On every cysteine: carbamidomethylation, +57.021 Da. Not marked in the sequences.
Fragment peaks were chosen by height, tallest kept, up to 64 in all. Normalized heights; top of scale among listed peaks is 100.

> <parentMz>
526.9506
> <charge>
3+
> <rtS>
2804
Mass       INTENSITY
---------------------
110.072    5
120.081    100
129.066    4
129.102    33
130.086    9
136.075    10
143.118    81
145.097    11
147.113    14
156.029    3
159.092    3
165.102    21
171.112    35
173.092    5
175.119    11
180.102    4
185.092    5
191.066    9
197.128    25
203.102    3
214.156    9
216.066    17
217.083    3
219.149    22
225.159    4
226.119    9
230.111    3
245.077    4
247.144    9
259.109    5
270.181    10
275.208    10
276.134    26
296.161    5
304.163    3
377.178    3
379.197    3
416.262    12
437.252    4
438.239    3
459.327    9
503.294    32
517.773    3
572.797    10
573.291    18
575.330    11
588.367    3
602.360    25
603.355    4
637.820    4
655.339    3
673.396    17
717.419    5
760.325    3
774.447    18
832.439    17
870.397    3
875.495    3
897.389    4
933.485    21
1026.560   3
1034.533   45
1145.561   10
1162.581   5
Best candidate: GLVFQTTDEEALKK (99%)
Calculated mass: 1577.8301 Da; Precursor mass error: -0.1 ppm; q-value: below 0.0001; Protein match: Tyrosine--tRNA ligase (tyrS, Q8DS44); Organism: Streptococcus mutans
Peaks accounted for: [(147.113, "y1+"), (275.208, "y2+"), (459.327, "y4+"), (588.367, "y5+"), (717.419, "y6+"), (832.439, "y7+"), (933.485, "y8+"), (1034.533, "y9+"), (517.773, "y9++"), (1162.581, "y10+"), (655.339, "y11++"), (171.112, "b2+"), (270.181, "b3+"), (129.102, "y1-H2O+"), (130.086, "y1-NH3+"), (1145.561, "y10-NH3+"), (572.797, "y10-H2O++"), (573.291, "y10-NH3++"), (143.118, "a2+"), (185.092, "int(TT-H2O)"), (203.102, "int(TT)"), (217.083, "int(TD)"), (219.149, "int(VF-CO)"), (245.077, "int(DE)"), (247.144, "int(VF)"), (276.134, "int(FQ)"), (377.178, "int(FQT)"), (120.081, "immonium F")]

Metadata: The sample derives from Streptococcus mutans serotype C. Protein digestion was performed with trypsin. Instrument: Q Exactive HF.